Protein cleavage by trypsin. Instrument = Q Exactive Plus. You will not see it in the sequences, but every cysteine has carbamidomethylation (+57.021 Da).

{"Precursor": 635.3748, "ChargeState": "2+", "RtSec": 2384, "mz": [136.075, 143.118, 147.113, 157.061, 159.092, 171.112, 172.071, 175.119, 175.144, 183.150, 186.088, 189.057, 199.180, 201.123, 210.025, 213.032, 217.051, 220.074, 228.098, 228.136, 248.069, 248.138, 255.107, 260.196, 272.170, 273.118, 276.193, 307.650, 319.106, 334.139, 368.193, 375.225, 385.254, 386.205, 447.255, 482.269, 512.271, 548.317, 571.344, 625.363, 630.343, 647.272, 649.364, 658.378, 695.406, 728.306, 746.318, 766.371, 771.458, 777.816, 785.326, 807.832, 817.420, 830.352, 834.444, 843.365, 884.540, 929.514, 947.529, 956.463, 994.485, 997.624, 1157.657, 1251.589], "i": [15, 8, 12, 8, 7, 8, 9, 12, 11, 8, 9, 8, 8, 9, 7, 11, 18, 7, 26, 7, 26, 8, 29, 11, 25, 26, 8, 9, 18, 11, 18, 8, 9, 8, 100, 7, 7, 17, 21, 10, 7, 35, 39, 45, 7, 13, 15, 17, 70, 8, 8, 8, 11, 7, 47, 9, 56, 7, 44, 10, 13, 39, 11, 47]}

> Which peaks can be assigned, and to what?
[(147.113, "y1"), (172.071, "b2"), (255.107, "b3-H2O"), (260.196, "y2"), (273.118, "b3"), (368.193, "b4-H2O"), (375.225, "y3"), (386.205, "b4"), (482.269, "b5-NH3"), (571.344, "y5"), (658.378, "y6"), (771.458, "y7"), (884.540, "y8"), (997.624, "y9")]

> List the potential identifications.
NGTLILSPVDIK (prob. 99%)

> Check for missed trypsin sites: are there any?
None were missed.

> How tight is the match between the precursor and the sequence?
Computed m/z 635.3743, giving +0.8 ppm error.

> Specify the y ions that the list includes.
y1, y2, y3, y5, y6, y7, y8 and y9.

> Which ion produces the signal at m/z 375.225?
mz=375.225; ion=y3; description=the last 3 residues (DIK), charge 1+